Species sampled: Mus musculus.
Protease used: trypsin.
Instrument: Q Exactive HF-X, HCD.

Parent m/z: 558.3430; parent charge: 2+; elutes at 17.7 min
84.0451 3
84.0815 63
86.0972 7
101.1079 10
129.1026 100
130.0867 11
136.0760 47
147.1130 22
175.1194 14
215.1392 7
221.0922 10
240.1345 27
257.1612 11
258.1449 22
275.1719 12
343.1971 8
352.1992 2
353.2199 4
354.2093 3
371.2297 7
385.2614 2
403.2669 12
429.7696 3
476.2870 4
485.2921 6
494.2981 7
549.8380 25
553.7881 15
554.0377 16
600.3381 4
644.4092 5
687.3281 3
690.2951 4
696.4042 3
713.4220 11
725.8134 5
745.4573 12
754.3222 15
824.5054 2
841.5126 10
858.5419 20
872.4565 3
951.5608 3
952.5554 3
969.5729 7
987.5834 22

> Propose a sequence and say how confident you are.
KELTQIKQK [confident]

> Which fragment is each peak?
immonium E-H2O	84.0451
immonium K-NH3	84.0815
immonium L/I	86.0972
a1	101.1079
y1-H2O	129.1026
y1-NH3	130.0867
y1	147.1130
internal LT	215.1392
b2-H2O	240.1345
y2-H2O	257.1612
b2	258.1449
y2	275.1719
internal LTQ	343.1971
b3-H2O	353.2199
b3	371.2297
y3	403.2669
b8-H2O²⁺	476.2870
b8²⁺	485.2921
y8²⁺	494.2981
b5	600.3381
y5	644.4092
b6	713.4220
y6	745.4573
b7	841.5126
y7	858.5419
b8-H2O	951.5608
b8-NH3	952.5554
b8	969.5729
y8	987.5834

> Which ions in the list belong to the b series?
b2, b3, b5, b6, b7 and b8.

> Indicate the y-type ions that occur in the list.
y1, y2, y3, y5, y6, y7 and y8.

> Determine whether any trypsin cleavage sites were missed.
Missed after K1 and K7; count 2.